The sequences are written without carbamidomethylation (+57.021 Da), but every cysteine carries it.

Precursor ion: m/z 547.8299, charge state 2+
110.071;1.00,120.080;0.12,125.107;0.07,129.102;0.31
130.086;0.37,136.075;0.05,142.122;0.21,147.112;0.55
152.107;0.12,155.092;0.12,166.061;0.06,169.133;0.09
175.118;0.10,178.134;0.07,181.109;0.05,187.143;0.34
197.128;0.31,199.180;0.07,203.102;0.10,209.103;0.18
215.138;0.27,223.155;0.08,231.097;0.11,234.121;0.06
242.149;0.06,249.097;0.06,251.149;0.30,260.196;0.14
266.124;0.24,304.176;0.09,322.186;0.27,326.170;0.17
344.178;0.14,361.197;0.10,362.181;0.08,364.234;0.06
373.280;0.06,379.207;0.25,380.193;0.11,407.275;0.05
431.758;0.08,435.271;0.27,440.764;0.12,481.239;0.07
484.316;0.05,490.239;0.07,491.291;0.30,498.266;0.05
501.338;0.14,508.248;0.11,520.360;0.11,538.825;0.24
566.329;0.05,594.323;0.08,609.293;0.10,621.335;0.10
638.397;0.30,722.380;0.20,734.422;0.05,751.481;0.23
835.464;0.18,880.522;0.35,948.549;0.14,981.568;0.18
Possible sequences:
- LTELHQLIK (99%)
Elemental formula: C50H87N13O14
Theoretical neutral mass: 1093.6495 Da
Matched intensity: 74%
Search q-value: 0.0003
From protein: SAGA-associated factor 29 (SGF29, Q96ES7)
Residues: 14-22
Taxon: Homo sapiens
Specificity: one end was not made by the enzyme
What each peak is:
immonium H: 110.07
y(1)-H2O: 129.10
y(1)-NH3: 130.09
y(1): 147.11
a(2): 187.14
b(2)-H2O: 197.13
int. TE-CO: 203.10
b(2): 215.14
int. LH-CO: 223.16
int. TE: 231.10
int. QL: 242.15
int. LH: 251.15
y(2): 260.20
int. HQ: 266.12
b(3)-H2O: 326.17
b(3): 344.18
int. ELH-H2O: 362.18
y(3): 373.28
int. LHQ: 379.21
int. ELH: 380.19
y(7)-H2O^2: 431.76
y(7)^2: 440.76
int. TELH: 481.24
y(4)-NH3: 484.32
y(8)^2: 491.29
y(4): 501.34
int. ELHQ: 508.25
prec-H2O^2: 538.83
a(5): 566.33
b(5): 594.32
y(5): 638.40
b(6): 722.38
y(6): 751.48
b(7): 835.46
y(7): 880.52
b(8): 948.55
y(8): 981.57

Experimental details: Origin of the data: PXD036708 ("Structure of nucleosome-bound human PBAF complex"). The sample analysed here came from Homo sapiens. The sample: strain: Expi293F; material: purified recombinant PBAF complex bound to acetylated nucleosome; treatment: DSS cross-linking with ADP-BeF3. Enzyme: trypsin. Spectra were recorded on Q Exactive using HCD fragmentation.